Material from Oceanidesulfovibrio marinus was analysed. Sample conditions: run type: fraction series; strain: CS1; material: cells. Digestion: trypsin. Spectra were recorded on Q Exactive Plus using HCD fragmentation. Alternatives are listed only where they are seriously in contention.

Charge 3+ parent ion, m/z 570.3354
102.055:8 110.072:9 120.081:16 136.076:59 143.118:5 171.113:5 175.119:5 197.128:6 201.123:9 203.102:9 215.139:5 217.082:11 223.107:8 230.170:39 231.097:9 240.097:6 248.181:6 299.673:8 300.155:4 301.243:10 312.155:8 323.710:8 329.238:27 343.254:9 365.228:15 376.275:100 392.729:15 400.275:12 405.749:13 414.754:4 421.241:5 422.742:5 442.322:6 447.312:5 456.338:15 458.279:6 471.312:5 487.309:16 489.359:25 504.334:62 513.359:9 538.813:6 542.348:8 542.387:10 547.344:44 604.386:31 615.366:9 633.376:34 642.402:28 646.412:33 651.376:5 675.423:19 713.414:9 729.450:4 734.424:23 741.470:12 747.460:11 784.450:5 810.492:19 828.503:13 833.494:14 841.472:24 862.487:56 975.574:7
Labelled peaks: [(376.28, "y1"), (504.33, "y2"), (633.38, "y3"), (734.42, "y4"), (329.24, "b1"), (400.28, "b2"), (547.34, "b3"), (646.41, "b4"), (747.46, "b5"), (862.49, "b6"), (975.57, "b7"), (487.31, "y2-17"), (615.37, "y3-18"), (729.45, "b5-18"), (301.24, "a1"), (197.13, "int(LT-18)"), (201.12, "int(VT)"), (203.10, "int(TE-28)"), (215.14, "int(LT)"), (217.08, "int(TD)"), (231.10, "int(TE)"), (102.06, "E immonium"), (120.08, "F immonium"), (230.17, "intact tag")]
Best match: [TMT6plex]-VAFVTDLTEQK[TMT6plex] 0.99
Modifications: a TMT 6/10/11-plex tag on the N-terminus and a TMT 6/10/11-plex tag on K11
Error: +1.8 ppm
Share of listed intensity explained: 54%
Cleavages seen: 10 of 10
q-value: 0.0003
Precursor neutral mass: 1707.984 Da
Peptide ends: one end was not made by the enzyme